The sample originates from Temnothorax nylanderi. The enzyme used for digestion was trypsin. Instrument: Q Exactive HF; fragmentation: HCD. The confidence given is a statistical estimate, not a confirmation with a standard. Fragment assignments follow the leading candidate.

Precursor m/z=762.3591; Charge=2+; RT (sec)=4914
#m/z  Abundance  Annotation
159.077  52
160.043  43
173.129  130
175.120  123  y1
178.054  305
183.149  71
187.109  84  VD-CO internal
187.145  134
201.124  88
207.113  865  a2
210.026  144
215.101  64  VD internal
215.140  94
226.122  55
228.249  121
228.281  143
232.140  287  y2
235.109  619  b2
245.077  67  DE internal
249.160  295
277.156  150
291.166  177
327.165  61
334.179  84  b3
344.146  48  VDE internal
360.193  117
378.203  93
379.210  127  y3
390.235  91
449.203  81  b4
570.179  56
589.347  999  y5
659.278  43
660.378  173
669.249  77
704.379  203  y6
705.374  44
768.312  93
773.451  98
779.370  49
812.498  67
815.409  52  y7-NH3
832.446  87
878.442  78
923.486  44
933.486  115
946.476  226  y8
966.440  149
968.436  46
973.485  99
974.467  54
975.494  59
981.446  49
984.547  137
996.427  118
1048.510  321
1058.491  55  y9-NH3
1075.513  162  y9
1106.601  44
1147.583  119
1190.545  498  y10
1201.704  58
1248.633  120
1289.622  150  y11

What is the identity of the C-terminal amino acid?
Arginine (R).

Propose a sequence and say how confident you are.
SFVDENQDPLFGR, probability 0.99
Likely also present: LYTVDC[Carbamidomethyl]LGNVVSGK [z=2] - b2 = 277.16, y3 = 291.17, b3 = 378.20, y4 = 390.24, y8 = 773.45, y9 = 933.49, y10 = 1048.51, y11 = 1147.58, y12 = 1248.63